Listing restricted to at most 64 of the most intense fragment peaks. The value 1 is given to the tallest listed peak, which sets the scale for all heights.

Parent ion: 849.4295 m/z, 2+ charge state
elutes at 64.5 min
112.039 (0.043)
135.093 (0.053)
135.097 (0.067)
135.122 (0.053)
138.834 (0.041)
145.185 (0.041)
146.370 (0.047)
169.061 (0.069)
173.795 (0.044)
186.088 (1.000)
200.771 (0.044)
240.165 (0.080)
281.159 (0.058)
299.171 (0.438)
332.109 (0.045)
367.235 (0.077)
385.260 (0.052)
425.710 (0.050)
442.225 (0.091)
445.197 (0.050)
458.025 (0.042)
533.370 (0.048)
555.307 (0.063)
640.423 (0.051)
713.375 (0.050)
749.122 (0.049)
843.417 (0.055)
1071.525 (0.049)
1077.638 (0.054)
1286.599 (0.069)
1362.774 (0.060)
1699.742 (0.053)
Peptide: ANLISEDIESAISDSK[Label:13C(6)] - high, 90%
Mods: a heavy SILAC label on K16; Chemical formula: C64[13C]6H118N18O30; Calculated mass: 1696.8463 Da; Bonds covered: 7 of 15; Organism: Mus musculus; Observed mass: 1696.844 Da; Stretches of unproven order: A1-N2, S5-E9, S10-A11, S13-D14, S15-K16
Fragment annotation:
112.039 (0.043) ?
135.093 (0.053) ?
135.097 (0.067) ?
135.122 (0.053) y1-18
138.834 (0.041) ?
145.185 (0.041) ?
146.370 (0.047) ?
169.061 (0.069) b2-17
173.795 (0.044) ?
186.088 (1.000) b2
200.771 (0.044) ?
240.165 (0.080) y2
281.159 (0.058) b3-18
299.171 (0.438) b3
332.109 (0.045) int(SED)
367.235 (0.077) ?
385.260 (0.052) ?
425.710 (0.050) ?
442.225 (0.091) y4
445.197 (0.050) ?
458.025 (0.042) ?
533.370 (0.048) ?
555.307 (0.063) y5
640.423 (0.051) ?
713.375 (0.050) y7
749.122 (0.049) ?
843.417 (0.055) ?
1071.525 (0.049) ?
1077.638 (0.054) ?
1286.599 (0.069) y12
1362.774 (0.060) ?
1699.742 (0.053) ?

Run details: The specimen is from Mus musculus. Experimental condition: treatment: germ-free. Proteolysis: trypsin. Fragmentation | HCD.